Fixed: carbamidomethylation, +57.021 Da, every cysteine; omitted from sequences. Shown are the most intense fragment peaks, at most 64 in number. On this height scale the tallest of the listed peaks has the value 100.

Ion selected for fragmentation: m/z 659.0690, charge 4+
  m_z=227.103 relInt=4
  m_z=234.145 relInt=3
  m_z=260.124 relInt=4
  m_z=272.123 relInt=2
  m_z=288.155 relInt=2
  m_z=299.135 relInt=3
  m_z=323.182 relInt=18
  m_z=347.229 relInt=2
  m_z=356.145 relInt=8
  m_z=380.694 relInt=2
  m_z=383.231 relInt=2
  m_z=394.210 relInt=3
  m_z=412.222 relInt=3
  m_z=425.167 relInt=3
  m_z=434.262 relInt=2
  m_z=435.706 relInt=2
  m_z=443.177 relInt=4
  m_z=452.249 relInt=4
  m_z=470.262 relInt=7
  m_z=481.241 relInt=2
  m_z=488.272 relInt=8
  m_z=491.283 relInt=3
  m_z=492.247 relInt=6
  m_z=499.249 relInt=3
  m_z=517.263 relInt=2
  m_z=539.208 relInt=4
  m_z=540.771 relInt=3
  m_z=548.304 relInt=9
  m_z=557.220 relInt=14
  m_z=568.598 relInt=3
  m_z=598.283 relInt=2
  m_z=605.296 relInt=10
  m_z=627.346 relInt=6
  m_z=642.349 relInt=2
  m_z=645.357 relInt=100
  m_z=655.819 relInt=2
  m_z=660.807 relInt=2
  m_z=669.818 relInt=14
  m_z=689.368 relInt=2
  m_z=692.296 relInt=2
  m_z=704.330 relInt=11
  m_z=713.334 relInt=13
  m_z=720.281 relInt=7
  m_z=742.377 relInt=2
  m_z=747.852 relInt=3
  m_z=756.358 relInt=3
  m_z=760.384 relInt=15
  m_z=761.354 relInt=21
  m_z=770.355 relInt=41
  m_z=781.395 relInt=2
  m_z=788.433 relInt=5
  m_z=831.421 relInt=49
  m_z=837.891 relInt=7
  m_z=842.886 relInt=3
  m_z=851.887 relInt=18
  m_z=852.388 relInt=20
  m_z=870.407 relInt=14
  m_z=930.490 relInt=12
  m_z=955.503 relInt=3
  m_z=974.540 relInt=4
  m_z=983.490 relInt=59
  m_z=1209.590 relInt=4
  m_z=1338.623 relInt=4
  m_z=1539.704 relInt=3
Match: TTSHTRGEIPEESNYVADPGGSLSK as its M+1 isotope (confidence 90%)
Modifications: none; Elemental formula: C110H174N32O43; Calculated monoisotopic mass: 2631.2413 Da; Matched intensity: 86%; Backbone bonds with an ion: 16 of 24; Source protein: Zinc finger and BTB domain-containing protein 38 (ZBTB38, Q8NAP3); Protein positions: 780-804; Species: Homo sapiens
Peaks accounted for: int(PE) = 227.103 | y2 = 234.145 | b3-H2O = 272.123 | int(SLS) = 288.155 | int(PGGS) = 299.135 | y7^2+ = 323.182 | y3 = 347.229 | int(PEE) = 356.145 | y8^2+ = 380.694 | int(PGGSL) = 412.222 | y4 = 434.262 | b8^2+ = 435.706 | int(PEES) = 443.177 | y5 = 491.283 | b9^2+ = 492.247 | int(PGGSLS) = 499.249 | b10^2+ = 540.771 | y6 = 548.304 | int(PEESN) = 557.220 | b11^2+ = 605.296 | y7-H2O = 627.346 | y7 = 645.357 | b12-H2O^2+ = 660.807 | b12^2+ = 669.818 | b13-H2O^2+ = 704.330 | b13^2+ = 713.334 | int(PEESNY) = 720.281 | y8-H2O = 742.377 | y8 = 760.384 | b14-H2O^2+ = 761.354 | b14^2+ = 770.355 | y9 = 831.421 | b15-H2O^2+ = 842.886 | b15^2+ = 851.887 | b8-H2O = 852.388 | b8 = 870.407 | y10 = 930.490 | b9 = 983.490 | b11 = 1209.590 | b12 = 1338.623 | b14 = 1539.704

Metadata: Organism of origin: Homo sapiens. Sample details: strain: U2OS; treatment: untreated; time: 0 h; extract: His10-SUMO-2 conjugate purification (denaturing). The protease here was trypsin. Spectra were acquired by HCD fragmentation.